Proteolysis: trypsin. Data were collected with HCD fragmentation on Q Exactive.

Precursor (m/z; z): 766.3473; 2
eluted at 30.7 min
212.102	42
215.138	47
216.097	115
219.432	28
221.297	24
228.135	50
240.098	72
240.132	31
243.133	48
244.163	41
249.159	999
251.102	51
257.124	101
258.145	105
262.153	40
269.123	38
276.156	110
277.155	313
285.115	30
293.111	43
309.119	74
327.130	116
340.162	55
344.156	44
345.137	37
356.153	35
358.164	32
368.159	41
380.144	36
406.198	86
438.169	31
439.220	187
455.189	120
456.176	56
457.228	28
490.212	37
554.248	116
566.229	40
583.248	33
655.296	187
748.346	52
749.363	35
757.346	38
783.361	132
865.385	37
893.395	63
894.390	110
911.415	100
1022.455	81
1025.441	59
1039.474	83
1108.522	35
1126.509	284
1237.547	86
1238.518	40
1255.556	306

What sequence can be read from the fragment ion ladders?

Precursor m/z 766.3473, charge 2+, neutral mass 1530.680 Da.

y series read C-terminus first; origin at water plus a proton (19.018):
y2 276.156: +257.138 = a gap, perhaps E + K, or R + T
y3 439.220: +163.064 = Y
y4 554.248: +115.028 = D
y5 655.296: +101.048 = T
y6 783.361: +128.065 = Q
y7 911.415: +128.054 = Q
y8 1039.474: +128.059 = Q
y9 1126.509: +87.035 = S
y10 1255.556: +129.047 = E
Remaining mass between the last y ion and MH+: 276.13 = a gap, perhaps L/I + Y

Start at 1.007 (a proton) and follow the b series from the N-terminus:
b2 277.155: +276.148 = a gap, perhaps L/I + Y
b3 406.198: +129.043 = E

Combined: <gap 276.148>ESQQQTDY<gap 257.138>. These steps give only the mass of each gap.

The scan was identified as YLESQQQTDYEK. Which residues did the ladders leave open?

YL weighs 276.147, for the gap of 276.148.
EK weighs 257.138, for the gap of 257.138.
The peptide's calculated mass is 1530.684 Da.

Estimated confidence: 99%
Peak identities: 215.14 internal LE-CO | 216.10 internal SQ | 243.13 internal LE | 249.16 a2 | 257.12 internal QQ | 258.15 y2-H2O | 276.16 y2 | 277.16 b2 | 344.16 internal SQQ | 380.14 internal TDY | 406.20 b3 | 439.22 y3 | 554.25 y4 | 655.30 y5 | 757.35 prec-H2O(2+) | 783.36 y6 | 893.40 y7-H2O | 894.39 y7-NH3 | 911.42 y7 | 1022.46 y8-NH3 | 1039.47 y8 | 1126.51 y9 | 1237.55 y10-H2O | 1255.56 y10